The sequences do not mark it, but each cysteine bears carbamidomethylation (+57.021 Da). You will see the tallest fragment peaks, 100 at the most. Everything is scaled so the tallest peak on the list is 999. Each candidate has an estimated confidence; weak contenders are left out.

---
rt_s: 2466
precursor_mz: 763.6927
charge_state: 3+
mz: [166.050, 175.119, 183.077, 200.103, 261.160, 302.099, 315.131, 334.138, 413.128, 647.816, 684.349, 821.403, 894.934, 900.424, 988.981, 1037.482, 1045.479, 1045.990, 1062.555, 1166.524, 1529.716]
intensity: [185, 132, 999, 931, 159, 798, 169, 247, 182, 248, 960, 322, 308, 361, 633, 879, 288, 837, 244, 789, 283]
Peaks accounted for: y1 (175.12) | b2-NH3 (183.08) | b2 (200.10) | internal FI (261.16) | internal DGE (302.10) | b3 (315.13) | internal GEF (334.14) | y10++ (647.82) | y5 (684.35) | y13++ (821.40) | y14++ (894.93) | y7 (900.42) | y8 (1037.48) | y17++ (1045.48) | y9 (1166.52)
Proposed sequence: AQDGEFIFSKEHTDTFNFR
P(correct): 99%
Modifications: none | Monoisotopic mass: 2288.0498 Da | Precursor mass error: +2.8 ppm | Explained intensity: 76% | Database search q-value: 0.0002 | Protein: Prostaglandin F2 receptor negative regulator (Ptgfrn, Q9WV91) | Protein positions: 483-501 | Order taken from the database: A1-Q2, G4-E5, I7-S9, T13-D14, T15-F18

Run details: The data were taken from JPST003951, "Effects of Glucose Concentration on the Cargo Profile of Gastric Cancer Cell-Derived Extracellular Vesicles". Source species: Mus musculus. Sample conditions: strain: GAN-KP gastric cancer cells; material: extracellular vesicles from conditioned medium. Digestion protease: trypsin. MS instrument: Q Exactive.